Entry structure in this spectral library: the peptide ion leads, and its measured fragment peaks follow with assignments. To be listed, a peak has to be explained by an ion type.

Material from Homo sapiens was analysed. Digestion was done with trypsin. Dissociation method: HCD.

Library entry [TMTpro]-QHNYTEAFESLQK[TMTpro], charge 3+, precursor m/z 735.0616
1077.533	0.09 [b_6],
908.544	0.13 [y_5],
847.442	0.12 [b_4],
779.496	0.34 [y_4],
692.464	0.20 [y_3],
684.376	0.29 [b_3],
579.381	0.52 [y_2],
575.289	0.62 [b_7++ isotope],
574.787	0.48 [b_7++],
570.335	0.32 [b_2],
566.281	0.19 [b_7-NH3++],
562.353	0.29 [y_2-NH3],
561.370	0.11 [y_2-H2O],
539.270	0.59 [b_6++],
530.765	0.33 [b_6-H2O++ isotope],
530.263	0.30 [b_6-H2O++],
474.748	0.19 [b_5++],
465.743	0.49 [b_5-H2O++],
451.323	0.85 [y_1],
433.276	0.39 [b_1],
424.225	0.37 [b_4++],
405.282	0.08 [a_1],
342.693	1.00 [b_3++],
305.215	0.30 [tag ion],
302.135	0.11 [int. TEA],
285.671	0.25 [b_2++],
136.076	0.15 [Imm-Y],
120.081	0.27 [Imm-F],
110.071	0.39 [Imm-H]
Estimated confidence: very high

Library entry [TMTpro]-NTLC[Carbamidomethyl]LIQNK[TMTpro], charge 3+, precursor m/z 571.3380
906.502	0.40 [b_5],
793.421	1.00 [b_4],
693.421	0.39 [y_3],
676.394	0.20 [y_3-NH3],
633.386	0.78 [b_3],
565.364	0.28 [y_2],
520.305	0.41 [b_2],
451.323	0.31 [y_1]
Estimated confidence: very high

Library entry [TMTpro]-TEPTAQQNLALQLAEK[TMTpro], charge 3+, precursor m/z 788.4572
1359.725	0.08 [b_10 isotope],
1358.722	0.07 [b_10],
1288.687	0.08 [b_9 isotope],
1287.685	0.06 [b_9],
1174.601	0.14 [b_8],
1076.665	0.09 [y_7],
1060.557	0.18 [b_7],
1005.628	0.15 [y_6],
932.502	0.67 [b_6],
904.510	0.06 [a_6],
892.548	0.20 [y_5],
875.519	0.16 [y_5-NH3],
804.444	0.85 [b_5],
786.434	0.10 [b_5-H2O],
776.449	0.09 [a_5],
764.485	0.55 [y_4],
733.407	0.57 [b_4],
715.396	0.19 [b_4-H2O],
705.412	0.06 [a_4],
651.401	1.00 [y_3],
640.302	0.05 [int. PTAQQN],
632.359	0.07 [b_3],
580.364	0.68 [y_2],
562.354	0.11 [y_2-H2O],
535.307	0.75 [b_2],
451.322	0.63 [y_1],
406.264	0.13 [b_1],
398.204	0.06 [int. PTAQ],
371.167	0.10 [int. QQN],
356.192	0.09 [int. QNL],
313.187	0.09 [int. ALQ],
305.216	0.11 [tag ion],
299.172	0.08 [int. NLA],
257.124	0.13 [int. QQ],
243.109	0.24 [int. QN],
242.150	0.21 [int. LQ],
228.134	0.11 [int. NL],
214.155	0.05 [int. LQ-CO],
200.139	0.06 [int. NL-CO],
200.103	0.16 [int. AQ],
185.128	0.09 [int. LA],
157.133	0.06 [int. LA-CO]
Estimated confidence: very high

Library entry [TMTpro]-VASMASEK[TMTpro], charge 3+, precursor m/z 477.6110
851.460	0.07 [b_6],
580.363	0.45 [y_2],
562.353	0.19 [b_3],
544.344	0.04 [b_3-H2O],
475.321	0.67 [b_2],
451.321	0.75 [y_1],
447.327	0.04 [a_2],
404.284	1.00 [b_1],
376.289	0.25 [a_1],
305.216	0.31 [tag ion],
281.680	0.07 [y_2-H2O++],
226.164	0.05 [y_1++]
Estimated confidence: high